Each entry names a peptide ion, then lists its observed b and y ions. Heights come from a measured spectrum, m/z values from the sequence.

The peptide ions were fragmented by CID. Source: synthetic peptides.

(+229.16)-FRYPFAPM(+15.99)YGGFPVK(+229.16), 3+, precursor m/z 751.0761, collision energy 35
picco 286.702: 1 [y3^2+]
picco 376.276: 5 [y1]
picco 377.239: 1 [b1]
picco 475.344: 2 [y2]
picco 506.284: 2 [b6^2+]
picco 554.811: 1 [b7^2+]
picco 572.397: 19 [y3]
picco 620.833: 2 [y9^2+]
picco 628.328: 3 [b8^2+]
picco 696.403: 2 [b3]
picco 709.860: 2 [b9^2+]
picco 719.465: 3 [y4]
picco 729.886: 100 [y11^2+]
picco 738.371: 2 [b10^2+]
picco 766.882: 3 [b11^2+]
picco 776.487: 2 [y5]
picco 833.508: 4 [y6]
picco 840.416: 10 [b12^2+]
picco 938.476: 1 [b14^2+]
picco 996.572: 2 [y7]
picco 1011.561: 6 [b6]

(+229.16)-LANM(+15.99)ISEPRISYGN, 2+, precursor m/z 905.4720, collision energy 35
picco 788.454: 7 [b5]
picco 806.416: 100 [y7]
picco 810.935: 14 [b12^2+]
picco 839.445: 14 [b13^2+]
picco 875.486: 14 [b6]
picco 1004.528: 79 [b7]
picco 1022.490: 7 [y9]

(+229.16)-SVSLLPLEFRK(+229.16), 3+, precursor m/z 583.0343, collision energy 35
picco 188.642: 2 [y1^2+]
picco 317.202: 7 [b1]
picco 340.226: 100 [y3^2+]
picco 376.276: 21 [y1]
picco 404.748: 2 [y4^2+]
picco 416.271: 6 [b2]
picco 461.290: 1 [y5^2+]
picco 503.303: 8 [b3]
picco 509.816: 21 [y6^2+]
picco 566.358: 7 [y7^2+]
picco 616.387: 28 [b4]
picco 622.900: 6 [y8^2+]
picco 666.416: 17 [y9^2+]
picco 679.445: 3 [y3]
picco 686.414: 14 [b10^2+]
picco 715.950: 24 [y10^2+]
picco 729.471: 52 [b5]
picco 808.488: 2 [y4]
picco 921.572: 1 [y5]
picco 939.608: 4 [b7]
picco 1018.625: 13 [y6]
picco 1068.650: 18 [b8]
picco 1131.709: 2 [y7]

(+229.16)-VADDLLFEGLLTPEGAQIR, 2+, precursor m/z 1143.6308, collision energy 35
picco 329.239: 3 [b1]
picco 400.276: 7 [b2]
picco 416.262: 1 [y3]
picco 487.299: 2 [y4]
picco 515.303: 47 [b3]
picco 544.320: 30 [y5]
picco 549.319: 1 [y10^2+]
picco 630.330: 92 [b4]
picco 673.363: 8 [y6]
picco 715.886: 2 [y13^2+]
picco 743.414: 38 [b5]
picco 770.416: 100 [y7]
picco 772.428: 2 [y14^2+]
picco 828.970: 11 [y15^2+]
picco 856.498: 61 [b6]
picco 871.463: 60 [y8]
picco 943.997: 3 [y17^2+]
picco 979.515: 1 [y18^2+]
picco 984.547: 42 [y9]
picco 1003.566: 40 [b7]
picco 1097.631: 19 [y10]
picco 1132.609: 49 [b8]
picco 1154.653: 80 [y11]
picco 1189.630: 20 [b9]
picco 1283.695: 46 [y12]
picco 1302.714: 51 [b10]
picco 1415.798: 71 [b11]
picco 1430.764: 74 [y13]
picco 1516.846: 57 [b12]
picco 1543.848: 43 [y14]
picco 1613.899: 12 [b13]
picco 1656.932: 76 [y15]
picco 1742.941: 15 [b14]
picco 1771.959: 58 [y16]
picco 1799.963: 3 [b15]
picco 1871.000: 4 [b16]
picco 1886.986: 7 [y17]
picco 1958.023: 19 [y18]
picco 1999.059: 2 [b17]

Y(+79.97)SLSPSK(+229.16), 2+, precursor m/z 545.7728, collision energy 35
picco 324.200: 2 [y4^2+]
picco 331.069: 5 [b2]
picco 376.276: 6 [y1]
picco 380.742: 2 [y5^2+]
picco 424.258: 3 [y6^2+]
picco 444.153: 7 [b3]
picco 463.308: 3 [y2]
picco 531.185: 53 [b4]
picco 560.361: 100 [y3]
picco 628.238: 1 [b5]
picco 647.393: 30 [y4]
picco 715.270: 2 [b6]
picco 760.477: 3 [y5]
picco 847.509: 12 [y6]

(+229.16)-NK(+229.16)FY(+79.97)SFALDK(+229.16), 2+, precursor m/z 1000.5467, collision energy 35
picco 344.213: 3 [b1]
picco 376.276: 94 [y1]
picco 411.750: 12 [y5^2+]
picco 455.266: 4 [y6^2+]
picco 491.303: 12 [y2]
picco 589.804: 1 [b5^2+]
picco 604.387: 11 [y3]
picco 650.315: 2 [y8^2+]
picco 663.338: 2 [b6^2+]
picco 675.424: 8 [y4]
picco 698.857: 12 [b7^2+]
picco 701.471: 13 [b2]
picco 755.399: 10 [b8^2+]
picco 812.912: 29 [b9^2+]
picco 822.492: 6 [y5]
picco 828.944: 29 [y9^2+]
picco 848.539: 15 [b3]
picco 909.524: 11 [y6]
picco 1091.569: 6 [b4]
picco 1152.554: 4 [y7]
picco 1178.601: 1 [b5]
picco 1299.622: 20 [y8]
picco 1325.670: 10 [b6]
picco 1396.707: 11 [b7]
picco 1509.791: 12 [b8]
picco 1624.818: 100 [b9]
picco 1656.880: 5 [y9]

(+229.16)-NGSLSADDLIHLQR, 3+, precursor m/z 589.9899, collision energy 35
picco 175.119: 2 [y1]
picco 277.164: 24 [y4^2+]
picco 303.178: 14 [y2]
picco 333.706: 11 [y5^2+]
picco 344.213: 3 [b1]
picco 390.248: 11 [y6^2+]
picco 401.235: 2 [b2]
picco 416.262: 40 [y3]
picco 447.761: 15 [y7^2+]
picco 488.267: 15 [b3]
picco 505.275: 5 [y8^2+]
picco 540.793: 7 [y9^2+]
picco 553.320: 100 [y4]
picco 601.351: 24 [b4]
picco 640.852: 1 [y11^2+]
picco 666.405: 51 [y5]
picco 676.854: 46 [b11^2+]
picco 688.383: 16 [b5]
picco 712.878: 2 [y13^2+]
picco 733.396: 20 [b12^2+]
picco 759.420: 7 [b6]
picco 779.489: 9 [y6]
picco 797.425: 22 [b13^2+]
picco 874.447: 19 [b7]
picco 894.516: 8 [y7]
picco 989.474: 44 [b8]
picco 1009.543: 7 [y8]
picco 1080.580: 3 [y9]
picco 1102.558: 22 [b9]
picco 1167.612: 2 [y10]
picco 1215.642: 17 [b10]